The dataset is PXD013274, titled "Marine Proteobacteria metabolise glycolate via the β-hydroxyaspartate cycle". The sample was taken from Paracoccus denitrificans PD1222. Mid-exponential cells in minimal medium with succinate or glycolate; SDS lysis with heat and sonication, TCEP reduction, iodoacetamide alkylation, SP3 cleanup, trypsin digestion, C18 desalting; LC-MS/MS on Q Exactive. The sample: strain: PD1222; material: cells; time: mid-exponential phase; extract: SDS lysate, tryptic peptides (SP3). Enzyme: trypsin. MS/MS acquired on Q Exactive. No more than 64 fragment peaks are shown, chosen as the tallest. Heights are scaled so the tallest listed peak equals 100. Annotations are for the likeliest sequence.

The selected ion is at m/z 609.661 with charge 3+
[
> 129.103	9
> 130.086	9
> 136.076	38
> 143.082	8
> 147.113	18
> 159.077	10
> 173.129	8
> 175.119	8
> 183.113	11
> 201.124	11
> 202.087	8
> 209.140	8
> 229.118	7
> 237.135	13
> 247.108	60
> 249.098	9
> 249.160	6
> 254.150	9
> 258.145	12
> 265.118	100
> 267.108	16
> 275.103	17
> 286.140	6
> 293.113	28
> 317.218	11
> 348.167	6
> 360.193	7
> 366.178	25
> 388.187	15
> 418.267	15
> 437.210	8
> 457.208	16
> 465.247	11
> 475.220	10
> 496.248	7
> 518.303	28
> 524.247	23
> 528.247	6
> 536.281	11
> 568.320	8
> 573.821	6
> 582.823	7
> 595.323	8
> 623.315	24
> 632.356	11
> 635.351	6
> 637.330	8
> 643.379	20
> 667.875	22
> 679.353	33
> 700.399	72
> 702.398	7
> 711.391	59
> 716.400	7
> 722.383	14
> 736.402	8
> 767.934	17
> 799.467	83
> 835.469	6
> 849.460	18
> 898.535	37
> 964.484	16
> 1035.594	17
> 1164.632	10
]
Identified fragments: 129.10 y1-H2O, 130.09 y1-NH3, 136.08 imm Y, 147.11 y1, 159.08 internal SA, 201.12 y4-NH3²⁺, 209.14 internal HV-CO, 229.12 internal VE, 237.14 internal HV, 249.10 internal EH-H2O, 254.15 internal VGP, 258.15 internal SAV, 265.12 a2, 267.11 internal EH, 275.10 b2-H2O, 293.11 b2, 317.22 y3, 348.17 internal VEH-H2O, 366.18 internal VEH, 388.19 b3-H2O, 418.27 y4, 465.25 internal VEHV, 475.22 b4-H2O, 518.30 y10²⁺, 573.82 y11-H2O²⁺, 582.82 y11²⁺, 632.36 y12²⁺, 643.38 y6, 667.88 y13²⁺, 700.40 y7, 711.39 y14²⁺, 767.93 y15²⁺, 799.47 y8, 849.46 y16²⁺, 898.54 y9, 1035.59 y10, 1164.63 y11
Peptide call: EYLSAVEHVVGPQTGIK (99%)
Elemental formula: C82H131N21O26
Monoisotopic mass: 1825.9574 Da
Protein match: PTS system fructose subfamily IIA component (Pden_2849, A1B5Y9)
Taxon: Paracoccus denitrificans
Precursor neutral mass: 1825.961 Da
Stretches of unproven order: P12-Q13, G15-I16